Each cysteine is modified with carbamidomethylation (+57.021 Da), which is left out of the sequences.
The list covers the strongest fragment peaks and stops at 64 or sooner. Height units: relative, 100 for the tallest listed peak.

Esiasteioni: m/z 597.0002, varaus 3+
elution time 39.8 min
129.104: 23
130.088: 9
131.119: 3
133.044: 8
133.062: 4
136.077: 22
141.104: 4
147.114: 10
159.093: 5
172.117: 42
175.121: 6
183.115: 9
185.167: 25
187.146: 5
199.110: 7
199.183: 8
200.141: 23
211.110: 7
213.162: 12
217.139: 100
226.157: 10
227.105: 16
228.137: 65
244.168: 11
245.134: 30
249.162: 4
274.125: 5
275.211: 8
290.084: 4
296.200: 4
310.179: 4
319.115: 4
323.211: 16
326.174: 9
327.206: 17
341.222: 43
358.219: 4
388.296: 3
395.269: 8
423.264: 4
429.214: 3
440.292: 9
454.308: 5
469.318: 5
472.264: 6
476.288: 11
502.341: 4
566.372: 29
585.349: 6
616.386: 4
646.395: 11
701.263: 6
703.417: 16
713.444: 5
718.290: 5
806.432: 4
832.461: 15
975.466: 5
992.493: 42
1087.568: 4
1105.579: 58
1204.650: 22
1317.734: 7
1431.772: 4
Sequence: MLLNLVLCESNNLKK - probable
Modified residues: only the fixed ones | Mass error: +8.4 ppm | Intensity explained: 68% | Cleavages seen: 13 of 14 | Organism: Plasmodium falciparum | Measured neutral mass: 1787.979 Da | Stretches of unproven order: M1-L2
Annotated peaks: a2 217.139, int(LN) 228.137, y9 1105.579, int(LLN) 341.222, y8 992.493, b2 245.134, int(LV-CO) 185.167, y1-H2O 129.104, int(LN-CO) 200.141, y10 1204.650, int(NLV) 327.206, y6 703.417, y7 832.461, int(LV) 213.162, y1 147.114, y1-NH3 130.088, int(LNLV) 440.292, y2 275.211, immonium C(cam) 133.044, y11 1317.734, b5 585.349, b4 472.264, y8-NH3 975.466, int(LC) 274.125, int(LLNL) 454.308, int(CE) 290.084, b3 358.219, y12 1431.772, y9-H2O 1087.568, y4 502.341, y5 616.386, y3 388.296, int(SNNL) 429.214

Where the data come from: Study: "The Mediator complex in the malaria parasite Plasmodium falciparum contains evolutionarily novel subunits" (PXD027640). Material from Plasmodium falciparum 3D7 was analysed. Conditions of this sample: strain: 3D7; genotype: PfMed31 HA-tagged; treatment: bait: PfMed31-HA. The protease used was trypsin. What were the spectra measured on? Q Exactive.